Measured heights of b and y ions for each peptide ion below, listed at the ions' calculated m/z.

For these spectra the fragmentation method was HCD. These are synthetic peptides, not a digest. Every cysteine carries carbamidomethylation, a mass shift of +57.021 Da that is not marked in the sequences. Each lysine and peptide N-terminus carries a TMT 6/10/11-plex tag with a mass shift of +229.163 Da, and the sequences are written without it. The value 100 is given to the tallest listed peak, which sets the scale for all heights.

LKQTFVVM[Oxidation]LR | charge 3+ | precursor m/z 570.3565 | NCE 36
<pre>
m=1274.824 h=1.2 (b7+)
m=1175.755 h=3.6 (b6+)
m=1076.687 h=2.4 (b5+)
m=1009.550 h=2.4 (y8+)
m=929.618 h=2.4 (b4+)
m=881.491 h=4.8 (y7+)
m=780.444 h=7.1 (y6+)
m=767.975 h=9.5 (b9++)
m=711.433 h=17.9 (b8++)
m=683.908 h=8.3 (y9++)
m=637.915 h=73.8 (b7++)
m=633.375 h=6.0 (y5+)
m=588.381 h=100.0 (b6++)
m=538.847 h=71.4 (b5++)
m=465.313 h=34.5 (b4++)
m=435.238 h=1.2 (y3+)
m=414.789 h=25.0 (b3++)
m=350.760 h=21.4 (b2++)
m=343.254 h=15.5 (b1+)
m=288.203 h=10.7 (y2+)
m=175.119 h=56.0 (y1+)
</pre>

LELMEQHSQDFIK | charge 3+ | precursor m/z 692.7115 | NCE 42
<pre>
m=1197.614 h=1.0 (b8+)
m=1103.605 h=3.0 (y7+)
m=973.523 h=31.0 (b6+)
m=966.546 h=17.0 (y6+)
m=879.514 h=9.0 (y5+)
m=845.464 h=58.0 (b5+)
m=751.455 h=22.0 (y4+)
m=720.853 h=5.0 (b10++)
m=716.421 h=52.0 (b4+)
m=636.428 h=44.0 (y3+)
m=599.310 h=7.0 (b8++)
m=585.381 h=74.0 (b3+)
m=555.794 h=5.0 (b7++)
m=552.306 h=3.0 (y7++)
m=489.360 h=37.0 (y2+)
m=472.297 h=69.0 (b2+)
m=376.276 h=100.0 (y1+)
m=343.254 h=38.0 (b1+)
</pre>

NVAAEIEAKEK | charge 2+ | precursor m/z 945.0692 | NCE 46
<pre>
m=1446.857 h=3.0 (y9+)
m=1375.820 h=2.0 (y8+)
m=1304.783 h=2.0 (y7+)
m=1175.740 h=5.0 (y6+)
m=1062.656 h=6.0 (y5+)
m=1027.562 h=5.0 (b8+)
m=956.525 h=12.0 (b7+)
m=933.613 h=12.0 (y4+)
m=862.576 h=8.0 (y3+)
m=827.482 h=11.0 (b6+)
m=714.398 h=44.0 (b5+)
m=688.414 h=1.0 (y8++)
m=585.356 h=28.0 (b4+)
m=514.319 h=44.0 (b3+)
m=505.318 h=13.0 (y2+)
m=443.282 h=47.0 (b2+)
m=376.276 h=24.0 (y1+)
m=344.213 h=100.0 (b1+)
</pre>

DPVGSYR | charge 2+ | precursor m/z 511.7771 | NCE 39
<pre>
m=848.435 h=3.0 (b6+)
m=685.372 h=19.0 (b5+)
m=678.357 h=100.0 (y6+)
m=598.340 h=12.0 (b4+)
m=581.304 h=2.0 (y5+)
m=541.318 h=8.0 (b3+)
m=482.236 h=4.0 (y4+)
m=442.250 h=6.0 (b2+)
m=345.197 h=55.0 (b1+)
m=338.182 h=2.0 (y2+)
m=175.119 h=20.0 (y1+)
</pre>

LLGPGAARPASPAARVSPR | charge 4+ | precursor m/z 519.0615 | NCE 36
<pre>
m=809.450 h=8.3 (y17++)
m=738.471 h=16.7 (b6+)
m=730.433 h=16.7 (b14++)
m=694.914 h=16.7 (b13++)
m=668.384 h=16.7 (y13++)
m=667.434 h=25.0 (b5+)
m=610.869 h=58.3 (b11++)
m=601.358 h=8.3 (b17+++)
m=577.664 h=33.3 (y18+++)
m=554.815 h=100.0 (y11++)
m=539.969 h=16.7 (y17+++)
m=539.325 h=16.7 (b15+++)
m=513.360 h=33.3 (b3+)
m=506.288 h=8.3 (y10++)
m=483.308 h=25.0 (b8++)
m=458.272 h=25.0 (y4+)
m=456.338 h=8.3 (b2+)
m=359.204 h=8.3 (y3+)
m=343.254 h=16.7 (b1+)
m=175.119 h=25.0 (y1+)
</pre>

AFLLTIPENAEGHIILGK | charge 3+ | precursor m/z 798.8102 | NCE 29
<pre>
m=1485.815 h=10.0 (b12+)
m=981.567 h=36.0 (b16++)
m=925.025 h=47.0 (b15++)
m=888.576 h=40.0 (b6+)
m=868.483 h=100.0 (b14++)
m=811.941 h=94.0 (b13++)
m=775.492 h=25.0 (b5+)
m=772.549 h=43.0 (y5+)
m=753.927 h=52.0 (y12++)
m=659.465 h=91.0 (y4+)
m=640.880 h=10.0 (y10++)
m=561.360 h=9.0 (b3+)
m=546.381 h=37.0 (y3+)
m=483.819 h=10.0 (y7++)
m=455.308 h=11.0 (y6++)
m=433.297 h=31.0 (y2+)
m=376.276 h=11.0 (y1+)
m=301.207 h=10.0 (b1+)
</pre>

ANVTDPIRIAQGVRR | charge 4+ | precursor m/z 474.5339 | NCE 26
<pre>
m=730.393 h=22.0 (b5+)
m=640.881 h=2.0 (y11++)
m=583.367 h=3.0 (y10++)
m=574.339 h=1.0 (b14+++)
m=514.319 h=3.0 (b3+)
m=415.250 h=3.0 (b2+)
m=389.247 h=100.0 (y10+++)
m=175.119 h=1.0 (y1+)
</pre>

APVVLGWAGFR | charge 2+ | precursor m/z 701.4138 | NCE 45
<pre>
m=1101.620 h=21.0 (y10+)
m=1004.568 h=4.0 (y9+)
m=905.499 h=8.0 (y8+)
m=806.431 h=8.0 (y7+)
m=766.502 h=19.0 (b6+)
m=709.481 h=10.0 (b5+)
m=693.347 h=11.0 (y6+)
m=636.325 h=5.0 (y5+)
m=596.397 h=32.0 (b4+)
m=497.328 h=32.0 (b3+)
m=450.246 h=11.0 (y4+)
m=398.260 h=15.0 (b2+)
m=379.209 h=11.0 (y3+)
m=322.187 h=6.0 (y2+)
m=301.207 h=100.0 (b1+)
m=175.119 h=59.0 (y1+)
</pre>

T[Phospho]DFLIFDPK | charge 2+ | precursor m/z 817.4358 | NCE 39
<pre>
m=1161.543 h=2.0 (b7+)
m=1108.660 h=2.0 (y7+)
m=848.508 h=2.0 (y5+)
m=786.364 h=4.0 (b4+)
m=735.424 h=4.0 (y4+)
m=673.280 h=2.0 (b3+)
m=526.211 h=4.0 (b2+)
m=473.328 h=100.0 (y2+)
m=411.184 h=3.0 (b1+)
m=376.276 h=12.0 (y1+)
</pre>

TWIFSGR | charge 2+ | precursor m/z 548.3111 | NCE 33
<pre>
m=921.503 h=14.0 (b6+)
m=864.482 h=14.0 (b5+)
m=777.450 h=28.0 (b4+)
m=765.404 h=31.0 (y6+)
m=630.381 h=55.0 (b3+)
m=579.325 h=20.0 (y5+)
m=517.297 h=52.0 (b2+)
m=466.241 h=26.0 (y4+)
m=331.218 h=87.0 (b1+)
m=319.172 h=16.0 (y3+)
m=232.140 h=16.0 (y2+)
m=175.119 h=100.0 (y1+)
</pre>

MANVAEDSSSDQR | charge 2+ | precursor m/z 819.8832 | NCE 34
<pre>
m=1464.647 h=3.0 (b12+)
m=1336.589 h=32.0 (b11+)
m=1278.556 h=9.0 (y12+)
m=1221.562 h=2.0 (b10+)
m=1207.519 h=4.0 (y11+)
m=1134.530 h=2.0 (b9+)
m=1093.476 h=3.0 (y10+)
m=1047.498 h=4.0 (b8+)
m=994.407 h=7.0 (y9+)
m=960.466 h=24.0 (b7+)
m=923.370 h=3.0 (y8+)
m=845.439 h=9.0 (b6+)
m=794.328 h=5.0 (y7+)
m=716.396 h=11.0 (b5+)
m=679.301 h=28.0 (y6+)
m=645.359 h=14.0 (b4+)
m=592.269 h=2.0 (y5+)
m=546.291 h=15.0 (b3+)
m=432.248 h=10.0 (b2+)
m=361.211 h=16.0 (b1+)
m=303.178 h=100.0 (y2+)
m=175.119 h=9.0 (y1+)
</pre>

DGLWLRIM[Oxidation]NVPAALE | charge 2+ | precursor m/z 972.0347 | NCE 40
<pre>
m=1344.730 h=2.8 (b9+)
m=1083.651 h=2.8 (b7+)
m=970.567 h=9.9 (b6+)
m=841.966 h=4.2 (b13++)
m=814.466 h=40.8 (b5+)
m=806.448 h=12.7 (b12++)
m=771.429 h=5.6 (y13++)
m=770.929 h=5.6 (b11++)
m=722.403 h=14.1 (b10++)
m=714.887 h=1.4 (y12++)
m=701.382 h=93.0 (b4+)
m=672.868 h=26.8 (b9++)
m=615.847 h=8.5 (b8++)
m=599.340 h=4.2 (y6+)
m=542.329 h=11.3 (b7++)
m=515.303 h=78.9 (b3+)
m=500.271 h=39.4 (y5+)
m=403.219 h=5.6 (y4+)
m=402.219 h=47.9 (b2+)
m=345.197 h=100.0 (b1+)
m=332.182 h=7.0 (y3+)
m=261.145 h=40.8 (y2+)
m=148.060 h=31.0 (y1+)
</pre>

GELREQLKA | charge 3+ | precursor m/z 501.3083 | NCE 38
<pre>
m=1055.605 h=3.0 (b7+)
m=817.498 h=19.0 (y5+)
m=814.462 h=4.0 (b5+)
m=688.456 h=17.0 (y4+)
m=560.397 h=44.0 (y3+)
m=543.845 h=97.0 (y7++)
m=529.318 h=41.0 (b3+)
m=487.303 h=5.0 (y6++)
m=471.764 h=12.0 (b6++)
m=447.313 h=70.0 (y2+)
m=416.234 h=100.0 (b2+)
m=407.735 h=11.0 (b5++)
m=343.213 h=27.0 (b4++)
m=287.192 h=8.0 (b1+)
</pre>